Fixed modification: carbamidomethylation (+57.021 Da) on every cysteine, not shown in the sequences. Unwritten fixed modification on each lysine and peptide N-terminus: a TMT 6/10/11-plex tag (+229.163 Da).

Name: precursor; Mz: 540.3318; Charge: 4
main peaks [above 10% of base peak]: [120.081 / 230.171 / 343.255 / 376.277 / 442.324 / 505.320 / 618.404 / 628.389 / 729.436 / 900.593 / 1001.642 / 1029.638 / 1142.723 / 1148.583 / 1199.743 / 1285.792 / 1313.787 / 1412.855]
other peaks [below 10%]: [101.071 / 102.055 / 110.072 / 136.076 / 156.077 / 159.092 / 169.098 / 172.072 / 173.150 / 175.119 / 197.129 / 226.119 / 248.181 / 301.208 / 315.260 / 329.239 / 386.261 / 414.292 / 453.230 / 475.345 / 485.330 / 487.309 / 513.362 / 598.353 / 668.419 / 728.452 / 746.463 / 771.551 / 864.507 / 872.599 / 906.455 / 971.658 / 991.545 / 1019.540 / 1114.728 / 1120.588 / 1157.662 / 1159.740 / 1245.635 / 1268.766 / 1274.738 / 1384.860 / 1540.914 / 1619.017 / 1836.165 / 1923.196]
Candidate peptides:
* ALKEEIGNVQLEK (99%)
Mods: only the fixed ones
Theoretical neutral mass: 2157.2978 Da
Precursor mass error: +0.2 ppm
Share of listed intensity explained: 70%
Cleavages seen: 12 of 12
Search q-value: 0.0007
Protein: Kinectin (KTN1, Q86UP2)
Organism: Homo sapiens
Measured neutral mass: 2157.298 Da
Explained peaks: 101.071 [Q immonium], 102.055 [E immonium], 172.072 [GN internal], 230.171 [intact tag], 301.208 [b1+], 376.277 [y1+], 414.292 [b2+], 487.309 [y2-H2O+], 505.320 [y2+], 618.404 [y3+], 728.452 [y4-H2O+], 729.436 [y4-NH3+], 746.463 [y4+], 771.551 [b3+], 864.507 [y11-NH3++], 872.599 [a4+], 900.593 [b4+], 1001.642 [a5+], 1029.638 [b5+], 1114.728 [a6+], 1142.723 [b6+], 1199.743 [b7+], 1285.792 [a8+], 1313.787 [b8+], 1384.860 [a9+], 1412.855 [b9+], 1540.914 [b10+]

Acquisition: The sample material stems from Homo sapiens. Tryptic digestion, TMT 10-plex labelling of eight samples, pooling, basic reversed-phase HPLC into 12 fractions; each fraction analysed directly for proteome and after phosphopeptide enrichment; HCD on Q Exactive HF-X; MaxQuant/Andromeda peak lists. Conditions of this sample: strain: iPSC line with NKX2-1 GFP and SFTPC tdTomato reporters; material: iPSC-derived alveolar epithelial type 2 cells; genotype: doxycycline-inducible KRAS G12D in AAVS1; extract: whole proteome; tmt mix: doxycycline vs vehicle. Protein cleavage by trypsin. What were the spectra measured on? Q Exactive HF-X. Multiply charged fragments may be listed at their singly charged m/z, since the data were charge-deconvoluted.